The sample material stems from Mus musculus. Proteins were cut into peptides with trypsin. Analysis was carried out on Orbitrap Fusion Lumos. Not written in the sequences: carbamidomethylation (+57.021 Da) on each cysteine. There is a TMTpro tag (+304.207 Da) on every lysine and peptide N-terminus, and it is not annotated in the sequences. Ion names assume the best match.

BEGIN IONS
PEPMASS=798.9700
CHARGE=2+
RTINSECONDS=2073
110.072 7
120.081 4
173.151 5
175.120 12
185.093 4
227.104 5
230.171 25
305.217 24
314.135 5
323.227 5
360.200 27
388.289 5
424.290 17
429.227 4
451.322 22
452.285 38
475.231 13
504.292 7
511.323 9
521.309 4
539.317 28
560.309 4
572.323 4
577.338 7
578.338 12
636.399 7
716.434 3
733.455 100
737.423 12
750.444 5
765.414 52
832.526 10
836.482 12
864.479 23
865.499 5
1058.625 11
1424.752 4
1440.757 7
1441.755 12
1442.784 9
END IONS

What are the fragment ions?
mz,ion
451.322,y1 +K
636.399,y3 +GQ
733.455,y4 +P
832.526,y5 +V
1058.625,y7 +PE
452.285,b1 +F
539.317,b2 +S
765.414,b4 +PE
864.479,b5 +V
716.434,y4-NH3
521.309,b2-H2O
424.290,a1
511.323,a2
737.423,a4
836.482,a5
185.093,int(SP)
227.104,int(PE)
314.135,int(SPE)
120.081,immonium F
305.217,intact tag

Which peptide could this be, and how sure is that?
FSPEVPGQK
Estimated probability: 0.99

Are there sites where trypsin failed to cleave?
Missed sites: 0.

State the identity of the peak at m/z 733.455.
The signal at m/z 733.455 is annotated y4: the last 4 residues (PGQK), charge 1+.

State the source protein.
Microtubule-associated protein 1B (Map1b, P14873), residues 90 to 98.

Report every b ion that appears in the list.
b1, b2, b4 and b5.